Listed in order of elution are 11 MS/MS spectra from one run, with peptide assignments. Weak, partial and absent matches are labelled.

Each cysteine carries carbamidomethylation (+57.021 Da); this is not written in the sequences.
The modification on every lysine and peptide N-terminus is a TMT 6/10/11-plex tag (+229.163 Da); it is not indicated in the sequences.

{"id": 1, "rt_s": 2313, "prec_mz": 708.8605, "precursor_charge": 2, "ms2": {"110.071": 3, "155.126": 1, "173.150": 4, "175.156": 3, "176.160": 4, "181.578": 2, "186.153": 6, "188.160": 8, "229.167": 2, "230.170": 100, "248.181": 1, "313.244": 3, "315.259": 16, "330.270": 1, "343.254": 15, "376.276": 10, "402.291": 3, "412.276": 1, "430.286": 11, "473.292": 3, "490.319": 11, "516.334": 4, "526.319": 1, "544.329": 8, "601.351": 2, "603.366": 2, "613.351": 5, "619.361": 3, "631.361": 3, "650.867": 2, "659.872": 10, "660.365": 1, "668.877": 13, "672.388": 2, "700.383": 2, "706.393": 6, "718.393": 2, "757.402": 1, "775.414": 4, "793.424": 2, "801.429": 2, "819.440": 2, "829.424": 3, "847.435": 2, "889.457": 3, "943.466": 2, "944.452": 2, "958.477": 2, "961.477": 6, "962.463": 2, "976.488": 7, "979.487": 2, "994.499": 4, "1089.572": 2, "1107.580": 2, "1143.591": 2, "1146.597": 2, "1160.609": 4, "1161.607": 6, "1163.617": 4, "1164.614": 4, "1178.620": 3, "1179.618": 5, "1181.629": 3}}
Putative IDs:
1. LSNS(ph)SENK (fair)
2. LSNSS(ph)ENK (speculative)
The peaks do not settle the modification site.
Explained peaks, assuming the first:
ion	m/z
y1 +K	376.28
y2 +N	490.32
y3 +E	619.36
y4 +S	706.39
b1 +L	343.25
b2 +S	430.29
b3 +N	544.33
y2-NH3	473.29
y3-H2O	601.35
y5-H3PO4	775.41
y6-H3PO4	889.46
y7-H3PO4	976.49
b2-H2O	412.28
b3-H2O	526.32
b4-H3PO4	613.35
b5-H3PO4	700.38
b6-H3PO4	829.42
b7-H3PO4	943.47
a1	315.26
a2	402.29
a3	516.33
precursor-H3PO4 2+	659.87
whole tag	230.17

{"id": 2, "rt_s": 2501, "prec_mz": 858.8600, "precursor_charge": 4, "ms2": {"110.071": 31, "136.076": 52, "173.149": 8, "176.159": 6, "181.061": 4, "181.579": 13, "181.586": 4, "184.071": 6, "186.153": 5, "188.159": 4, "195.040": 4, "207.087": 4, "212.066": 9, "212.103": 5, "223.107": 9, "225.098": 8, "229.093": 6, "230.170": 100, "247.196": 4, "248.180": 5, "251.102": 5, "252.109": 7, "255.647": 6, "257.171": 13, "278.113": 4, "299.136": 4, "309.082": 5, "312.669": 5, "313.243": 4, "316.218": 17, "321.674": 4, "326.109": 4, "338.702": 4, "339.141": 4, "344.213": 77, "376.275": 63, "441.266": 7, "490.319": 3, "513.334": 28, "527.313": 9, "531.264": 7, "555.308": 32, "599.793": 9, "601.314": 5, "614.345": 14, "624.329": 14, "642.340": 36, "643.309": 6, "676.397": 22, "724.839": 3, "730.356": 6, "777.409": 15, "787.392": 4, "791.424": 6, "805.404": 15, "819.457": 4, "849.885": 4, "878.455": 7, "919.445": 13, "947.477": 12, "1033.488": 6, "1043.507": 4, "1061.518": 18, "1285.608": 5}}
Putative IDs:
1. NPNSYNNNNNM(ox)NSYYSHNS(ph)SDYHK (good)
Explained peaks:
ion	m/z
y1 +K	376.28
y2 +H	513.33
y2 2+	257.17
y3 +Y	676.40
y3 2+	338.70
y4 +D	791.42
y5 +S	878.46
b1 +N	344.21
b2 +P	441.27
b3 +N	555.31
b4 +S	642.34
b5 +Y	805.40
b6 +N	919.45
b7 +N	1033.49
y6-H3PO4	947.48
y7-H3PO4	1061.52
y7-H3PO4 2+	531.26
y8-H3PO4 2+	599.79
y9-H3PO4	1285.61
y9-H3PO4 2+	643.31
y10-H3PO4 2+	724.84
y12-H3PO4 2+	849.89
b4-H2O	624.33
b5-H2O	787.39
a1	316.22
a3	527.31
a4	614.35
a5	777.41
internal-SH-H2O	207.09
internal-PN	212.10
internal-SY-CO	223.11
internal-SH	225.10
internal-NN	229.09
internal-SY	251.10
internal-HN	252.11
internal-YN	278.11
internal-PNS	299.14
internal-SHN	339.14
imm H	110.07
imm Y	136.08
whole tag	230.17

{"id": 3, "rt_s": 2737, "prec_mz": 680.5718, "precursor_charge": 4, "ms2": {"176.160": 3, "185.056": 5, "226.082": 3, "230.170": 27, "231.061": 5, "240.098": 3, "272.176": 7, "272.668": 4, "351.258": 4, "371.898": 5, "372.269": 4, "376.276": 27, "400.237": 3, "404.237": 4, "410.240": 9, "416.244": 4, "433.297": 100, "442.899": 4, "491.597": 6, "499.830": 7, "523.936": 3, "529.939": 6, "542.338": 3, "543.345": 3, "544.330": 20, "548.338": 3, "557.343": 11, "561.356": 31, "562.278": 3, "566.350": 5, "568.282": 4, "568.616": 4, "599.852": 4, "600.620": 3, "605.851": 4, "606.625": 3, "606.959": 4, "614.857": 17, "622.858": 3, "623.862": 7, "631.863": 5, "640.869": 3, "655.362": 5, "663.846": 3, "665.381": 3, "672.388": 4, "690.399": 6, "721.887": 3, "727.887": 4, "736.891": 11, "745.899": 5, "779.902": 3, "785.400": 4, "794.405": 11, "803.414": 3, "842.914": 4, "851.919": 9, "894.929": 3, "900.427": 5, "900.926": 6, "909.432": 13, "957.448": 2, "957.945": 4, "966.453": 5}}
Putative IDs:
1. KRVSS(ph)DDEDDDDNEQGK (fair)
2. KRVS(ph)SDDEDDDDNEQGK (speculative)
The peaks do not settle the modification site.
Explained peaks, assuming the first:
ion	m/z
y1 +K	376.28
y2 +G	433.30
y3 +Q	561.36
y4 +E	690.40
b2 2+ +KR	372.27
b7 2+	663.85
b7 3+	442.90
y3-H2O	543.35
y3-NH3	544.33
y3-NH3 2+	272.67
y4-H2O	672.39
b5-H3PO4 2+	499.83
b6-H3PO4 2+	557.34
b7-H3PO4 2+	614.86
b9-H3PO4 2+	736.89
b10-H3PO4 2+	794.41
b11-H3PO4 2+	851.92
b12-H3PO4 2+	909.43
b13-H3PO4 2+	966.45
internal-DD	231.06
whole tag	230.17

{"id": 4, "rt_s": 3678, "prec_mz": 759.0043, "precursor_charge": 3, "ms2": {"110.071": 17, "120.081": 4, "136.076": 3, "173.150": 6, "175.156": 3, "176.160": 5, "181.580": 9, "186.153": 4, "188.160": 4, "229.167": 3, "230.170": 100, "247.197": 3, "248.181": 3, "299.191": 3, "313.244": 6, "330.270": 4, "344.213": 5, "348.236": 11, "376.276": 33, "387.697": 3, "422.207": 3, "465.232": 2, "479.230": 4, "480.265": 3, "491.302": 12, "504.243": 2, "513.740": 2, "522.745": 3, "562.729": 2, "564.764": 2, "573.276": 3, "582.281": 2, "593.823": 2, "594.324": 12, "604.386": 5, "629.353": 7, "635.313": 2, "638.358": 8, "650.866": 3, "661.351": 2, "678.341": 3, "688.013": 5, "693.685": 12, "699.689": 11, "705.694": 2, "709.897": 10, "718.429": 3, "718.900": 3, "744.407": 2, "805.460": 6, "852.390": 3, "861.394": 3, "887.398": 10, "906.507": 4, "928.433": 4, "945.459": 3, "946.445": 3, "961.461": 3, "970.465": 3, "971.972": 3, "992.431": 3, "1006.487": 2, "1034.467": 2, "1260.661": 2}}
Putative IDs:
1. NCNRS(ph)NS(ph)FTSNIDK (good)
Explained peaks:
ion	m/z
y1 +K	376.28
y2 +D	491.30
y3 +I	604.39
y4 +N	718.43
y5 +S	805.46
y6 +T	906.51
b1 +N	344.21
b2 +C	504.24
b4 2+ +NR	387.70
b5-H3PO4 2+	422.21
b6-H3PO4 2+	479.23
b7-H3PO4 2+	562.73
imm F	120.08
whole tag	230.17

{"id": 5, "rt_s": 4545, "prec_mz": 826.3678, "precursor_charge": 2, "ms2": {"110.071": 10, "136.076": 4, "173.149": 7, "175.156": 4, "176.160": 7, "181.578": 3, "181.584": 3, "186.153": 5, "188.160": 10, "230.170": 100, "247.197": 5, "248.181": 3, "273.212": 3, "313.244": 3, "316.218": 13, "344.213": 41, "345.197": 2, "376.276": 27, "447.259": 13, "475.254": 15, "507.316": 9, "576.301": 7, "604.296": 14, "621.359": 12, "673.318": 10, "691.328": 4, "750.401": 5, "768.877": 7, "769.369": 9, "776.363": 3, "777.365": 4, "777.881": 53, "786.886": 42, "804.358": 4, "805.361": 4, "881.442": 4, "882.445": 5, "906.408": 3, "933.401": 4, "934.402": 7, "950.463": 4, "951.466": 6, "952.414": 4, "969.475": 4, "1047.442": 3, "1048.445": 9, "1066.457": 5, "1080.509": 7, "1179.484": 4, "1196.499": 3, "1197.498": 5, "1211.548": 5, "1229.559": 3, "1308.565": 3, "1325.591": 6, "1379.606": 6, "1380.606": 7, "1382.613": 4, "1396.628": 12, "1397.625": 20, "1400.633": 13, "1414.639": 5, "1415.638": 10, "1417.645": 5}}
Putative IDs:
1. NMES(ph)MENMK (firm)
Explained peaks:
ion	m/z
y1 +K	376.28
y2 +M	507.32
y3 +N	621.36
y4 +E	750.40
y5 +M	881.44
y6 +S(ph)	1048.45
b1 +N	344.21
b2 +M	475.25
b3 +E	604.30
y6-H3PO4	950.46
b4-H3PO4	673.32
b5-H3PO4	804.36
b6-H3PO4	933.40
b7-H3PO4	1047.44
a1	316.22
a2	447.26
a3	576.30
whole tag	230.17

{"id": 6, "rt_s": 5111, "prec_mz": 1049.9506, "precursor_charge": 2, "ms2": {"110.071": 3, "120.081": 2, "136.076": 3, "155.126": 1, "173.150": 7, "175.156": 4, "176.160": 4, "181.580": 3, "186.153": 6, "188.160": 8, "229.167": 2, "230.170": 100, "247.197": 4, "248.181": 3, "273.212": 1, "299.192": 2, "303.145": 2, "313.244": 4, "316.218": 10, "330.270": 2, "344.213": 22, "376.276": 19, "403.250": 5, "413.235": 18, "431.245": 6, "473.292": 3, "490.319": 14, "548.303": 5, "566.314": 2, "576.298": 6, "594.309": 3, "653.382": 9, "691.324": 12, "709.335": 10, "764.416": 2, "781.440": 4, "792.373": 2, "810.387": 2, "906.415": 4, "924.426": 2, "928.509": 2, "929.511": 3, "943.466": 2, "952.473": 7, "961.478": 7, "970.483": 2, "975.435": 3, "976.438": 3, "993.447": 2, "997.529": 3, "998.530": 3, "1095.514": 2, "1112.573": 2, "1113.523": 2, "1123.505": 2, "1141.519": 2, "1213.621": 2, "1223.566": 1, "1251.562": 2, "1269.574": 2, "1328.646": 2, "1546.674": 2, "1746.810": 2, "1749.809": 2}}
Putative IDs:
1. NSYDT(ph)NS(ph)FQYNK (firm)
Explained peaks:
ion	m/z
y1 +K	376.28
y2 +N	490.32
y3 +Y	653.38
y4 +Q	781.44
y5 +F	928.51
y6 +S(ph)	1095.51
b1 +N	344.21
b2 +S	431.25
b3 +Y	594.31
b4 +D	709.34
y2-NH3	473.29
y4-NH3	764.42
y6-H3PO4	997.53
b2-H2O	413.24
b3-H2O	576.30
b4-H2O	691.32
b5-H3PO4	792.37
b6-H3PO4	906.42
a1	316.22
a2	403.25
a3	566.31
imm F	120.08
imm Y	136.08
whole tag	230.17
y5 13C	929.51

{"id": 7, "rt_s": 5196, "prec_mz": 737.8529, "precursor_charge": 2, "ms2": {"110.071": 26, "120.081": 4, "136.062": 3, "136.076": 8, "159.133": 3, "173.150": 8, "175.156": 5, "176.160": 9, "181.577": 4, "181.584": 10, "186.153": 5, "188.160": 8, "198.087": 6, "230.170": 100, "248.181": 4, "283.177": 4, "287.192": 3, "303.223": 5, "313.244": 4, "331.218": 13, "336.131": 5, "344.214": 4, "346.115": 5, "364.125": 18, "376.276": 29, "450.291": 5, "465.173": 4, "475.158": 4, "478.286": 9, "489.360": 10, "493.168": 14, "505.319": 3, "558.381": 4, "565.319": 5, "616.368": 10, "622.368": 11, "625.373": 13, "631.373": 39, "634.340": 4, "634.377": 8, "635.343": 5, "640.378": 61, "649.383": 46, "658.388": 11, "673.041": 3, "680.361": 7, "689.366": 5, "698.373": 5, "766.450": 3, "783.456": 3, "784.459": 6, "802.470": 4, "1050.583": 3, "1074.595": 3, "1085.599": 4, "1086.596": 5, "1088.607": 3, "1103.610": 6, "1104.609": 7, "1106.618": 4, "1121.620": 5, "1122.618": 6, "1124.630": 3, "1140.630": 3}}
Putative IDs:
1. TFSS(ph)SS(ph)LK (tentative)
2. TFSSS(ph)S(ph)LK (speculative)
3. TFSS(ph)S(ph)SLK (speculative)
The peaks do not settle the modification site.
Explained peaks, assuming the first:
ion	m/z
y1 +K	376.28
y2 +L	489.36
b1 +T	331.22
b2 +F	478.29
b3 +S	565.32
y3-H3PO4	558.38
b4-H3PO4	634.34
a1	303.22
a2	450.29
imm F	120.08
whole tag	230.17

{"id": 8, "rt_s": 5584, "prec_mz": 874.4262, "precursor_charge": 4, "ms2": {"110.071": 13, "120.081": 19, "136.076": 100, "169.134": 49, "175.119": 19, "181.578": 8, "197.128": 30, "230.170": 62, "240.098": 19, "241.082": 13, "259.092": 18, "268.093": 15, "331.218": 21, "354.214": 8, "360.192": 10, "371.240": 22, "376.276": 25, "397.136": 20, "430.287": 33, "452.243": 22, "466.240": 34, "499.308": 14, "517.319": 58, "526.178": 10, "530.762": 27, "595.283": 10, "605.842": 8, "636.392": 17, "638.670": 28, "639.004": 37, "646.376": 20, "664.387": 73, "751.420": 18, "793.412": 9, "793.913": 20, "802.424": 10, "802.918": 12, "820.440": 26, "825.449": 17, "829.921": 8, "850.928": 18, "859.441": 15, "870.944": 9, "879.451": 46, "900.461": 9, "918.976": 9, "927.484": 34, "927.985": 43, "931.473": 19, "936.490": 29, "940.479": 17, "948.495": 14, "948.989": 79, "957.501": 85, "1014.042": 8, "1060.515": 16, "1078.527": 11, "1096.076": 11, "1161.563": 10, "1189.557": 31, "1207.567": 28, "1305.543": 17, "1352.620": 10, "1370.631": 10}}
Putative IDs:
1. TVSFSS(ph)EEEYIPVYQSEERVNNARPVR (good)
Explained peaks:
ion	m/z
y1 +R	175.12
y3 +PV	371.24
y10 2+	605.84
y14 2+	859.44
y16 2+ +PV	957.50
y16 3+	638.67
y17 2+ +I	1014.04
b1 +T	331.22
b2 +V	430.29
b3 +S	517.32
b4 +F	664.39
b5 +S	751.42
b9	1305.54
y3-NH3	354.21
y14-NH3 2+	850.93
y15-NH3 2+	900.46
y16-H2O 2+	948.50
y16-NH3 2+	948.99
b3-H2O	499.31
b4-H2O	646.38
b6-H3PO4	820.44
b8-H3PO4	1078.53
b9-H3PO4	1207.57
b10-H3PO4	1370.63
a4	636.39
internal-PV-CO	169.13
internal-PV	197.13
internal-EE-H2O	241.08
internal-EE	259.09
internal-PVY	360.19
imm F	120.08
imm Y	136.08
whole tag	230.17
y16 3+ 13C	639.00

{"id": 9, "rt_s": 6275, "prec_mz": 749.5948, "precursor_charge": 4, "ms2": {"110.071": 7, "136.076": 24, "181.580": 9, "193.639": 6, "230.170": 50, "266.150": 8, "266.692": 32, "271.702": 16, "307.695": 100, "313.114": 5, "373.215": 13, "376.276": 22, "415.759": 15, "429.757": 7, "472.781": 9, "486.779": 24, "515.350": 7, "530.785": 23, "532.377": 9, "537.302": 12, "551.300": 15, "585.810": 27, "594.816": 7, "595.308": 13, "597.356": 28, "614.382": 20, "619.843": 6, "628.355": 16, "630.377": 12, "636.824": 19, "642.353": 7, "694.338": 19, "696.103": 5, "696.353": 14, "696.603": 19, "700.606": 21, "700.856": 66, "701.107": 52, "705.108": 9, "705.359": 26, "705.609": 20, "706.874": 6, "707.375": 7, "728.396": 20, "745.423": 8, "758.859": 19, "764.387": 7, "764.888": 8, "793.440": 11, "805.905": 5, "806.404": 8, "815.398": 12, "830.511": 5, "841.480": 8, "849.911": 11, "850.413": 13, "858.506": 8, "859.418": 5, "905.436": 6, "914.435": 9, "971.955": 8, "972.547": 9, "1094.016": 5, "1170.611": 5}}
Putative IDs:
1. RLDMLNES(ph)LEDT(ph)ESYYDRK (good)
Explained peaks:
ion	m/z
y1 +K	376.28
y2 +R	532.38
y2 2+	266.69
y6 2+	530.79
y7 2+ +E	595.31
b1 2+ +R	193.64
b3 +LD	614.38
b3 2+	307.70
b4 +M	745.42
b4 2+	373.22
b5 +L	858.51
b5 2+	429.76
b6 +N	972.55
b6 2+	486.78
b7 2+ +E	551.30
y2-NH3	515.35
y3-NH3	630.38
y4-NH3	793.44
y8-H3PO4 2+	636.82
y9-H3PO4 2+	694.34
y10-H3PO4 2+	758.86
y11-H3PO4 2+	815.40
b3-NH3	597.36
b4-NH3	728.40
b5-NH3	841.48
b8-H3PO4	1170.61
b8-H3PO4 2+	585.81
b9-H3PO4 2+	642.35
b10-H3PO4 2+	706.87
b11-H3PO4 2+	764.39
a5	830.51
imm Y	136.08
whole tag	230.17
b10-H3PO4 2+ 13C	707.38
b11-H3PO4 2+ 13C	764.89

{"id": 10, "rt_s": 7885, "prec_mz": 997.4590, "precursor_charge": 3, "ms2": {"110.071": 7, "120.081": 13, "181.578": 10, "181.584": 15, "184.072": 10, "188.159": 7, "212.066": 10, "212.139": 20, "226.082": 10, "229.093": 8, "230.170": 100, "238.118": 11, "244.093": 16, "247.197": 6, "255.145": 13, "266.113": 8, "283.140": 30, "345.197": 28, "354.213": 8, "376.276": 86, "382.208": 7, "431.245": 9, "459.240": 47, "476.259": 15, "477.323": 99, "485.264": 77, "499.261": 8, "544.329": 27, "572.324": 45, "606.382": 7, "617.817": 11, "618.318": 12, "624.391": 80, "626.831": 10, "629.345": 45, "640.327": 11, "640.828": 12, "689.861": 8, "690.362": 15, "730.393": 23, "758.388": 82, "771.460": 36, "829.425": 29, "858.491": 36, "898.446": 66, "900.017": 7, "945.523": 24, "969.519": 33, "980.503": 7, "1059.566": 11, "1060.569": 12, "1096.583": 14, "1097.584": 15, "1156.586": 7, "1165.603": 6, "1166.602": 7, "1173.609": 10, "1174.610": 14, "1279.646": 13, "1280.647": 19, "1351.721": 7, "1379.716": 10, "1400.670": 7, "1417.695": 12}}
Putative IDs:
1. DNLGEAS(ph)VVS(ph)NVNENNSSFFTK (firm)
Explained peaks:
ion	m/z
y1 +K	376.28
y2 +T	477.32
y3 +F	624.39
y4 +F	771.46
y5 +S	858.49
y6 +S	945.52
y7 +N	1059.57
y8 +N	1173.61
b1 +D	345.20
b2 +N	459.24
b3 +L	572.32
b4 +G	629.35
b5 +E	758.39
b6 +A	829.43
y3-H2O	606.38
y8-NH3	1156.59
b7-H3PO4	898.45
b9-H3PO4	1096.58
a2	431.25
a3	544.33
a5	730.39
internal-NE-H2O	226.08
internal-NN	229.09
internal-NE	244.09
imm F	120.08
whole tag	230.17
y7 13C	1060.57
b9-H3PO4 13C	1097.58
y8 13C	1174.61

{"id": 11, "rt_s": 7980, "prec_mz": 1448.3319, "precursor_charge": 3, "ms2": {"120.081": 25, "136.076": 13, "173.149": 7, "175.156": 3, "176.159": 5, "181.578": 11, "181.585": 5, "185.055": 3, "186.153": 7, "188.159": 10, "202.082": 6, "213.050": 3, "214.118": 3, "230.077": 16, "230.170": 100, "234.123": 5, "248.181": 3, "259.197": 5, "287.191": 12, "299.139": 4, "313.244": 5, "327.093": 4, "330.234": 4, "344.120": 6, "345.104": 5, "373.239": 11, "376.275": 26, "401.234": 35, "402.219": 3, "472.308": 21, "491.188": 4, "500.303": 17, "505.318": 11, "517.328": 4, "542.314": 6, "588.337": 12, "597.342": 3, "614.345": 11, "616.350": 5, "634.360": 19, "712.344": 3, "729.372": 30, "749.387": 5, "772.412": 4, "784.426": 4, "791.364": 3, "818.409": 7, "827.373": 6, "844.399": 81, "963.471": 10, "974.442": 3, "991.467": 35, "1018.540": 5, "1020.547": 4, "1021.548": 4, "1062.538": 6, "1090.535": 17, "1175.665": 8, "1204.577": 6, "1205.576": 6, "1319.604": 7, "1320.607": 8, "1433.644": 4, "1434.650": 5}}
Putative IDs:
1. GNVNDDFVNDNFIYYDSNIDDIYDKS(ph)DEEK (good)
Explained peaks:
ion	m/z
y1 +K	376.28
y2 +E	505.32
y3 +E	634.36
y4 +D	749.39
b1 +G	287.19
b2 +N	401.23
b3 +V	500.30
b4 +N	614.35
b5 +D	729.37
b6 +D	844.40
b7 +F	991.47
b8 +V	1090.54
b9 +N	1204.58
b10 +D	1319.60
b11 +N	1433.64
y3-H2O	616.35
y5-H3PO4	818.41
y6-H3PO4	1175.67
y6-H3PO4 2+	588.34
b5-NH3	712.34
b6-NH3	827.37
b7-NH3	974.44
a1	259.20
a2	373.24
a3	472.31
a7	963.47
a8	1062.54
internal-SN	202.08
internal-NV	214.12
internal-ND	230.08
internal-NDN	344.12
internal-NDD	345.10
internal-NDNF	491.19
imm F	120.08
imm Y	136.08
whole tag	230.17
b9 13C	1205.58
b10 13C	1320.61
b11 13C	1434.65

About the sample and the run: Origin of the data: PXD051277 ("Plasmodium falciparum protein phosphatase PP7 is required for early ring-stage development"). The sample is from Plasmodium falciparum 3D7. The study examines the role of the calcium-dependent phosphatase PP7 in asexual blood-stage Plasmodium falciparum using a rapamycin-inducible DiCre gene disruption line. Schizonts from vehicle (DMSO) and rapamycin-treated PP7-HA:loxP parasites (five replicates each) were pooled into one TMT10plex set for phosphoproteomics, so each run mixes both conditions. The sample: strain: 3D7 DiCre PP7-HA:loxP; material: schizonts (saponin-lysed parasite pellet); medium: RPMI 1640 with Albumax II in human erythrocytes; extract: SMOAC phosphopeptide enrichment, basic reversed-phase fractionation; tmt channels: vehicle (DMSO) vs rapamycin-induced PP7 disruption, 5 each; fraction: fraction 4. Protein digestion was performed with trypsin. The peptide ions were fragmented by HCD; the mass spectrometer was Orbitrap Eclipse.